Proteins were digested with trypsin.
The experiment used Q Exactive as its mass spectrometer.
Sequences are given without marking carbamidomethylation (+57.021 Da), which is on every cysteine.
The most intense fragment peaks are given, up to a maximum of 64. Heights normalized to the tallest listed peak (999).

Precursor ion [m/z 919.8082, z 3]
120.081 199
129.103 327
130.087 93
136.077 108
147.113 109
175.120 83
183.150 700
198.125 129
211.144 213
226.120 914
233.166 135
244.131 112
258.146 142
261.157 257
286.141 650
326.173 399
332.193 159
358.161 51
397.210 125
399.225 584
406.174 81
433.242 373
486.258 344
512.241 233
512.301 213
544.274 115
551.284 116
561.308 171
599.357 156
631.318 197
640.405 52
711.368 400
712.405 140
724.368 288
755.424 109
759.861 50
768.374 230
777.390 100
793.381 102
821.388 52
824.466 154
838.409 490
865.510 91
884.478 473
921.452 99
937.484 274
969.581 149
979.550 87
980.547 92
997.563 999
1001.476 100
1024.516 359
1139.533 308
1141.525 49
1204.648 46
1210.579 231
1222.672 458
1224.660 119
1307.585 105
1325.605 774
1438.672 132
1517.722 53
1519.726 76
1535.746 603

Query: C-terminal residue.
Lysine [K].

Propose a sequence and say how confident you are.
DGLLIKDELPQPIDADSVNYQTANK (prob. 0.99)

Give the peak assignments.
ion	m/z
y1 +K	147.11
y2 +N	261.16
y3 +A	332.19
y4 +T	433.24
y5 +Q	561.31
y6 +Y	724.37
y7 +N	838.41
y8 +V	937.48
y9 +S	1024.52
y10 +D	1139.53
y11 +A	1210.58
y12 +D	1325.61
y13 +I	1438.67
y14 +P	1535.75
y14(2+)	768.37
b3 +DGL	286.14
b4 +L	399.23
b5 +I	512.30
b6 +K	640.41
b7 +D	755.42
b8 +E	884.48
b9 +L	997.56
b11 +PQ	1222.67
y1-18	129.10
y1-17	130.09
y2-17	244.13
y5-17	544.27
y7-17	821.39
y12-18	1307.59
y14-18	1517.72
y14-17(2+)	759.86
b9-18	979.55
b9-17	980.55
b11-18	1204.65
a3	258.15
internal LP-28	183.15
internal PQ-28	198.13
internal LP	211.14
internal PQ	226.12
internal PID	326.17
internal DEL	358.16
internal PIDA	397.21
internal NYQ	406.17
internal IKDE	486.26
internal PIDAD	512.24
internal PQPID	551.28
Imm-Y	136.08

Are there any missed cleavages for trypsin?
After K6; 1 in total.

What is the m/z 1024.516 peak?
The signal at m/z 1024.516 is annotated y9: the last 9 residues (SVNYQTANK), charge 1+.